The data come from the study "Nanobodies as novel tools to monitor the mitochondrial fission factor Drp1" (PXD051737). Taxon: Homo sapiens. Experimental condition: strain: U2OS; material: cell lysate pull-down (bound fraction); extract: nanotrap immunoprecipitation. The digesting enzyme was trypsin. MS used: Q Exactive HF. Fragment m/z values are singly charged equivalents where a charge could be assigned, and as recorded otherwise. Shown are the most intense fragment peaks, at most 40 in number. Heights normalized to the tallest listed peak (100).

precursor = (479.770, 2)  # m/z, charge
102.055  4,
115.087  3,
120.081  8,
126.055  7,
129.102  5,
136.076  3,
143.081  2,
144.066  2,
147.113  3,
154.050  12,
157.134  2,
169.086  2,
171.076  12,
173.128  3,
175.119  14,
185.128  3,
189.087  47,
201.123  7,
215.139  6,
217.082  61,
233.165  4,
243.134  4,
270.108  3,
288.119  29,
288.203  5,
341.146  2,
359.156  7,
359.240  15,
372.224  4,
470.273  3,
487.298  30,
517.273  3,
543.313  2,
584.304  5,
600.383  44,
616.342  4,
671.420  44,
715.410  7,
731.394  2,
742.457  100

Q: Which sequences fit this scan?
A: SEAALQAIR (secure, 99%)

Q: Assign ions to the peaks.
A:
imm E	102.055
int. AA-28	115.087
int. AA	143.081
int. AL-28	157.134
y1	175.119
int. AL	185.128
a2	189.087
b2	217.082
b3-18	270.108
b3	288.119
y2	288.203
b4-18	341.146
b4	359.156
y3	359.240
y4-17	470.273
y4	487.298
y5	600.383
y6	671.420
y7	742.457

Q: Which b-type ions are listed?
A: b2, b3 and b4.